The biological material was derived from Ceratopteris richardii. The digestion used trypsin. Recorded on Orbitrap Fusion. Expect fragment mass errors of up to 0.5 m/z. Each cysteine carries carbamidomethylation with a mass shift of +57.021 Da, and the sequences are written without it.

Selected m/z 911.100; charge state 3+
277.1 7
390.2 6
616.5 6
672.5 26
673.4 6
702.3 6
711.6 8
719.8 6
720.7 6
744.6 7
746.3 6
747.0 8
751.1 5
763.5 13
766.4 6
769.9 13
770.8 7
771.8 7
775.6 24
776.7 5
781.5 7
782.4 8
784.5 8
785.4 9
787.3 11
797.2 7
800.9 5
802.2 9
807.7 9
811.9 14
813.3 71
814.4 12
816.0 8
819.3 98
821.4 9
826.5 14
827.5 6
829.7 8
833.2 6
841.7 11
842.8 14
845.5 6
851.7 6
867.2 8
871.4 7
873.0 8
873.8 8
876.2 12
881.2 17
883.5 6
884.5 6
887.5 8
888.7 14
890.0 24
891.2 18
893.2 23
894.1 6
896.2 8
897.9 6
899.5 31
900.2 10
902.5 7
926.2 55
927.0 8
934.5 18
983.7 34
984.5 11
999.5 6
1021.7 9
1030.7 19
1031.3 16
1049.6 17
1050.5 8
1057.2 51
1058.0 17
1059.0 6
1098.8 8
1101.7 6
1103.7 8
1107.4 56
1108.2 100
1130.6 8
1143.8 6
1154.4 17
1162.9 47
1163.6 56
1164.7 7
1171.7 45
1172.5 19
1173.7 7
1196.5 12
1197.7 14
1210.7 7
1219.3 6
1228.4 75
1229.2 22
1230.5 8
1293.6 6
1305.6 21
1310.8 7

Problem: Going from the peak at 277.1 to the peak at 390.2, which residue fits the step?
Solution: With a residue mass of 113.1, leucine or isoleucine (L/I) matches the gap of 113.1.

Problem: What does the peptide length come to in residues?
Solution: Peptide length = 23 residues.

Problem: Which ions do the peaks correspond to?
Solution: 672.5 y6; 787.3 y7 +D; 934.5 y8 +F; 1196.5 y10 +FD; 784.5 y13²⁺ +ENK; 926.2 y16²⁺ +PAD; 983.7 y17²⁺ +D; 1057.2 y18²⁺ +M[Oxidation]; 1107.4 y19²⁺ +T; 1171.7 y20²⁺ +Q; 1228.4 y21²⁺ +I; 819.3 y21³⁺; 277.1 b2 +LY; 390.2 b3 +I; 766.4 b6 +QTM[Oxidation]; 1293.6 b11; 899.5 b15²⁺; 1030.7 b17²⁺ +FD; 775.6 y13-H2O²⁺ or y20-H2O³⁺; 1049.6 y9 or b9; 673.4 y6 iso1

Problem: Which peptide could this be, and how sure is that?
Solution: LYIQTM[Oxidation]DPADENKFDFDPLDVTK
Estimated probability: 0.99